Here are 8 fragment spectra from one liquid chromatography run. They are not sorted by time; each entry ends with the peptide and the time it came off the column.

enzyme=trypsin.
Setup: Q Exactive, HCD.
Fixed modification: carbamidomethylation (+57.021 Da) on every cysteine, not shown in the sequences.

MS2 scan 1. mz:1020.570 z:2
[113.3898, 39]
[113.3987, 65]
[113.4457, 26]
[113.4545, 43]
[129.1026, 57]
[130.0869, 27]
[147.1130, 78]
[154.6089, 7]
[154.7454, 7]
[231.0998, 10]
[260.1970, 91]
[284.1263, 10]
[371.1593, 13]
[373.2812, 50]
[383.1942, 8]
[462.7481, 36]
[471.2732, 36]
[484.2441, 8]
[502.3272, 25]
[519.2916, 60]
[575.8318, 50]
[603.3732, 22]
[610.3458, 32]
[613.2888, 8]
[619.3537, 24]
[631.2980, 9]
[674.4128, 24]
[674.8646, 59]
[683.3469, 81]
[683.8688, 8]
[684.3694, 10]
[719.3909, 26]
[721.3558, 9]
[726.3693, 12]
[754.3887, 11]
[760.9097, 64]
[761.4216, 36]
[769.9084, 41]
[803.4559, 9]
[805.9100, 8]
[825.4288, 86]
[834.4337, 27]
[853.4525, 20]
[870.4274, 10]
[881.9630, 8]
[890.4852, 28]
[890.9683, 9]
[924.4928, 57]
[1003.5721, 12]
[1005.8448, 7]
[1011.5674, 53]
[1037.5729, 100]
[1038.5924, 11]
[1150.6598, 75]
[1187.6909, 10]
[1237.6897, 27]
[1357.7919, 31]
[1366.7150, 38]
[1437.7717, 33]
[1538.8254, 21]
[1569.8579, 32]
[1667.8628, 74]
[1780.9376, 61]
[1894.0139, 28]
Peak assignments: [(147.11, "y_1 +K"), (260.20, "y_2 +L"), (373.28, "y_3 +I"), (502.33, "y_4 +E"), (603.37, "y_5 +T"), (674.41, "y_6 +A"), (803.46, "y_7 +E"), (890.49, "y_8 +S"), (1003.57, "y_9 +L"), (1187.69, "y_11 +AI"), (1357.79, "y_13 +AV"), (1569.86, "y_15 +PD"), (471.27, "b_4"), (683.35, "b_6 +PD"), (754.39, "b_7 +A"), (853.45, "b_8 +V"), (924.49, "b_9 +A"), (462.75, "b_9 2+"), (1037.57, "b_10 +I"), (519.29, "b_10 2+"), (1150.66, "b_11 +L"), (575.83, "b_11 2+"), (1237.69, "b_12 +S"), (619.35, "b_12 2+"), (1366.72, "b_13 +E"), (683.87, "b_13 2+"), (1437.77, "b_14 +A"), (719.39, "b_14 2+"), (1538.83, "b_15 +T"), (769.91, "b_15 2+"), (1667.86, "b_16 +E"), (834.43, "b_16 2+"), (1780.94, "b_17 +I"), (890.97, "b_17 2+"), (1894.01, "b_18 +L"), (129.10, "y_1-H2O"), (130.09, "y_1-NH3"), (610.35, "b_12-H2O 2+"), (674.86, "b_13-H2O 2+"), (760.91, "b_15-H2O 2+"), (825.43, "b_16-H2O 2+"), (881.96, "b_17-H2O 2+"), (1011.57, "parent-H2O 2+"), (231.10, "int(TE)"), (284.13, "int(PDA)"), (383.19, "int(PDAV)"), (684.37, "b_13 2+ 13C")]
Possible sequences: {"SNLRPDAVAILSEATEILK": "confident"}
RT (min): 43.1

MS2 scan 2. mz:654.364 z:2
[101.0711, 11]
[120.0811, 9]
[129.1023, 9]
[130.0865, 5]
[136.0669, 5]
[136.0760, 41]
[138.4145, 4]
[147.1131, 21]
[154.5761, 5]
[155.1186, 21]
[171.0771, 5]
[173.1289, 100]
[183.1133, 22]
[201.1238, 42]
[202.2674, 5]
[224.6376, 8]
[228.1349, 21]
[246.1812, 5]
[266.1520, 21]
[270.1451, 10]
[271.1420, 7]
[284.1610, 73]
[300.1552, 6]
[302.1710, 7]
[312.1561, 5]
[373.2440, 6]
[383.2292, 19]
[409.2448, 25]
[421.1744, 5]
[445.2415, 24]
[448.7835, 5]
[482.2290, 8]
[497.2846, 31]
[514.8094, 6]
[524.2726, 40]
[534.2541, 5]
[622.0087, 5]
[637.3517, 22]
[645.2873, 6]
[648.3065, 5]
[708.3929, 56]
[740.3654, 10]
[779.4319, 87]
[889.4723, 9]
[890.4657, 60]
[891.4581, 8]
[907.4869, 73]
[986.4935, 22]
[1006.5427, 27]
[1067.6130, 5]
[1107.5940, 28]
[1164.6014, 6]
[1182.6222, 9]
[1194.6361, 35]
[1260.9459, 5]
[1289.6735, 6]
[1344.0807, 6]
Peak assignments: [(147.11, "y_1 +K"), (246.18, "y_2 +V"), (409.24, "y_3 +Y"), (524.27, "y_4 +D"), (637.35, "y_5 +I"), (708.39, "y_6 +A"), (779.43, "y_7 +A"), (907.49, "y_8 +Q"), (1006.54, "y_9 +V"), (1107.59, "y_10 +T"), (1194.64, "y_11 +S"), (201.12, "b_2 +IS"), (302.17, "b_3 +T"), (129.10, "y_1-H2O"), (130.09, "y_1-NH3"), (889.47, "y_8-H2O"), (890.47, "y_8-NH3"), (445.24, "y_8-H2O 2+"), (183.11, "b_2-H2O"), (284.16, "b_3-H2O"), (383.23, "b_4-H2O"), (173.13, "a_2"), (228.13, "int(VQ)"), (271.14, "int(QAA)"), (300.16, "int(AID)"), (101.07, "imm Q"), (136.08, "imm Y")]
Possible sequences: {"ISTVQAAIDYVK": "confident"}
RT (min): 33.8

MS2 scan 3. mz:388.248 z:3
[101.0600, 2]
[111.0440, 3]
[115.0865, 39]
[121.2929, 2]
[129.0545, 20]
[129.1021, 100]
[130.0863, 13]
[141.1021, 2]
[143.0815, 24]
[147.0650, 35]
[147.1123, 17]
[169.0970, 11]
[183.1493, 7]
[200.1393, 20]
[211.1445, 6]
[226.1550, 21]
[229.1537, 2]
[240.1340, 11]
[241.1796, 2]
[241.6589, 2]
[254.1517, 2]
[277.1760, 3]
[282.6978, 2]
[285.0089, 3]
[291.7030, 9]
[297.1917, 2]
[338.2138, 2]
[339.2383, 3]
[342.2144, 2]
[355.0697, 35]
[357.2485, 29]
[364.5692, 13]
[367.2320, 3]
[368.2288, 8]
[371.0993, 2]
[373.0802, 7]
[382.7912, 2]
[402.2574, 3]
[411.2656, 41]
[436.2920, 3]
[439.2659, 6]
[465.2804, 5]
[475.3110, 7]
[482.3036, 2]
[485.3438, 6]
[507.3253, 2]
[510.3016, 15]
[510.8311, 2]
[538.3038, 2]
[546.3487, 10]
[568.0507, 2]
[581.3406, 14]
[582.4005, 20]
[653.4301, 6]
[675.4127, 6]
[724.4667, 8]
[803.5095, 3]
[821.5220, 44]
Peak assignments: [(147.11, "y_1 +K"), (357.25, "y_3 +PI"), (485.34, "y_4 +K"), (582.40, "y_5 +P"), (291.70, "y_5 2+"), (653.43, "y_6 +A"), (724.47, "y_7 +A"), (821.52, "y_8 +P"), (411.27, "y_8 2+"), (475.31, "y_9 2+ +K"), (510.83, "y_10 2+ +A"), (546.35, "y_11 2+ +A"), (364.57, "y_11 3+"), (143.08, "b_2 +AA"), (342.21, "b_4 +AK"), (439.27, "b_5 +P"), (510.30, "b_6 +A"), (581.34, "b_7 +A"), (129.10, "y_1-H2O"), (130.09, "y_1-NH3"), (339.24, "y_3-H2O"), (115.09, "a_2"), (141.10, "int(PA-CO)"), (169.10, "int(PA)"), (183.15, "int(PI-CO)"), (200.14, "int(AK)"), (211.14, "int(PI)"), (226.16, "int(KP)"), (240.13, "int(PAA)"), (297.19, "int(AKP)"), (368.23, "int(AAKP)"), (436.29, "int(PKPI)"), (465.28, "int(PAAPK)")]
Possible sequences: {"AAAKPAAPKPIK": "confident"}
RT (min): 15.5

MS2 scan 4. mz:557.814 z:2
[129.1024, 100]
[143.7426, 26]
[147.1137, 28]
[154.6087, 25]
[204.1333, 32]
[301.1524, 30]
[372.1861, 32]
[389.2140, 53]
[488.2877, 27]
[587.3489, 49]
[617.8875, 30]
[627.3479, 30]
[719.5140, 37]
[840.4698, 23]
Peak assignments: [(147.11, "y_1 +K"), (204.13, "y_2 +G"), (389.21, "y_4 +NA"), (488.29, "y_5 +V"), (587.35, "y_6 +V"), (301.15, "b_3 +KGD"), (627.35, "b_6 +QVV"), (840.47, "b_8 +VN"), (129.10, "y_1-H2O"), (372.19, "y_4-NH3")]
Possible sequences: {"KGDQVVVNAGK": "confident"}
RT (min): 15.8

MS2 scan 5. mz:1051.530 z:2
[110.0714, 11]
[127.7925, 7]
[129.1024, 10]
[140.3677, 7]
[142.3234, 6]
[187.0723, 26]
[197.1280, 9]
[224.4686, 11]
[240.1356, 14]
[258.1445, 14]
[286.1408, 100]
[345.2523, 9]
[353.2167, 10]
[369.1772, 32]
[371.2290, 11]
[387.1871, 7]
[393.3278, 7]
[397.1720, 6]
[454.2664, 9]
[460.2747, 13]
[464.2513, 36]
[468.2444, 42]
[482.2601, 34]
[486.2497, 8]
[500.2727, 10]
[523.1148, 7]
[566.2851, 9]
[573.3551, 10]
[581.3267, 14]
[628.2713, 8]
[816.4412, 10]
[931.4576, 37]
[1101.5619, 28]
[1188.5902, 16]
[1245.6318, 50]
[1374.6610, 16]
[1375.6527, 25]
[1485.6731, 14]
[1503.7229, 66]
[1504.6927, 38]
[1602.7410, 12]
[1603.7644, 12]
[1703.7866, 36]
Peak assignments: [(345.25, "y_3 +VVK"), (460.27, "y_4 +D"), (573.36, "y_5 +L"), (816.44, "y_7 +NE"), (931.46, "y_8 +D"), (1101.56, "y_10 +GL"), (1188.59, "y_11 +S"), (1245.63, "y_12 +G"), (1374.66, "y_13 +E"), (1503.72, "y_14 +E"), (187.07, "b_2 +EG"), (286.14, "b_3 +V"), (500.27, "b_5 +IT"), (129.10, "y_1-H2O"), (482.26, "b_5-H2O"), (581.33, "b_6-H2O"), (258.14, "a_3"), (371.23, "int(GVIT)"), (1375.65, "y_13 13C")]
Possible sequences: {"EGVITVEEGSGLDNELDVVK": "probable"}
RT (min): 39.7

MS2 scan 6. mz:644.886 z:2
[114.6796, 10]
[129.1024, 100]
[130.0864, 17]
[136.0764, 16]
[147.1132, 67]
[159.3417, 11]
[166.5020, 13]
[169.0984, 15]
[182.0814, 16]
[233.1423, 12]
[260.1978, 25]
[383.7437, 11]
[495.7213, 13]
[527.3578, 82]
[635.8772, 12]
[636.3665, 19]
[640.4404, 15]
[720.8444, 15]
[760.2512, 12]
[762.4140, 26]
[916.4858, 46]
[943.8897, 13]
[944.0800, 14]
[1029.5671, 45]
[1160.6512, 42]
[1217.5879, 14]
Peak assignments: [(147.11, "y_1 +K"), (260.20, "y_2 +L"), (527.36, "y_5 +PGL"), (640.44, "y_6 +L"), (1160.65, "y_12"), (762.41, "b_8"), (916.49, "b_10 +PG"), (1029.57, "b_11 +L"), (129.10, "y_1-H2O"), (130.09, "y_1-NH3"), (169.10, "b_2-NH3"), (635.88, "parent-H2O 2+"), (636.37, "parent-NH3 2+")]
Possible sequences: {"KGAGSFTLPGLLK": "confident"}
RT (min): 32.2

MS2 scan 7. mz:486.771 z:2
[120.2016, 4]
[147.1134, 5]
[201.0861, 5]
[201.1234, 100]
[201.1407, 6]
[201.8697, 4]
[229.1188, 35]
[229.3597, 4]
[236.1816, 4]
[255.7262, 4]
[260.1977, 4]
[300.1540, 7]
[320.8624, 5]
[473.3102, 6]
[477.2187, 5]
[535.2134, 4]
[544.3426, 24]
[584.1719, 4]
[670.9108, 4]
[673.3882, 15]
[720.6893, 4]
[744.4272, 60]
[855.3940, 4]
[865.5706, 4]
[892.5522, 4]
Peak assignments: [(147.11, "y_1 +K"), (260.20, "y_2 +L"), (473.31, "y_5 +GGV"), (544.34, "y_6 +A"), (673.39, "y_7 +E"), (744.43, "y_8 +A"), (229.12, "b_2 +DL"), (300.15, "b_3 +A"), (201.12, "a_2"), (201.09, "int(AE)")]
Possible sequences: {"DLAEAGGVLK": "confident"}
RT (min): 26.2

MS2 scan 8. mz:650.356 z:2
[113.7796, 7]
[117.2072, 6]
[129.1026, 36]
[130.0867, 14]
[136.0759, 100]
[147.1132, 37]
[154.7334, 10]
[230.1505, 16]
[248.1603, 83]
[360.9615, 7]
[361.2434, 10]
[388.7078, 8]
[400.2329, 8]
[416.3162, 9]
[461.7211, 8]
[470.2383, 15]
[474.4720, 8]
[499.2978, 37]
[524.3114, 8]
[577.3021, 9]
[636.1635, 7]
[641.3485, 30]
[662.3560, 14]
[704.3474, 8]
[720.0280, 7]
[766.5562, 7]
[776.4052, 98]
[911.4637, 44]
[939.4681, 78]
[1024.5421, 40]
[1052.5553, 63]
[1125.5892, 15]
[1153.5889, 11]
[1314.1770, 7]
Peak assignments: [(147.11, "y_1 +K"), (248.16, "y_2 +T"), (361.24, "y_3 +L"), (524.31, "y_4 +Y"), (400.23, "b_4"), (499.30, "b_5 +V"), (662.36, "b_6 +Y"), (776.41, "b_7 +N"), (388.71, "b_7 2+"), (939.47, "b_8 +Y"), (470.24, "b_8 2+"), (1052.56, "b_9 +L"), (1153.59, "b_10 +T"), (577.30, "b_10 2+"), (129.10, "y_1-H2O"), (130.09, "y_1-NH3"), (230.15, "y_2-H2O"), (1125.59, "y_10-H2O"), (461.72, "b_8-NH3 2+"), (641.35, "parent-H2O 2+"), (136.08, "imm Y")]
Possible sequences: {"RATAVYNYLTK": "confident"}
RT (min): 19.6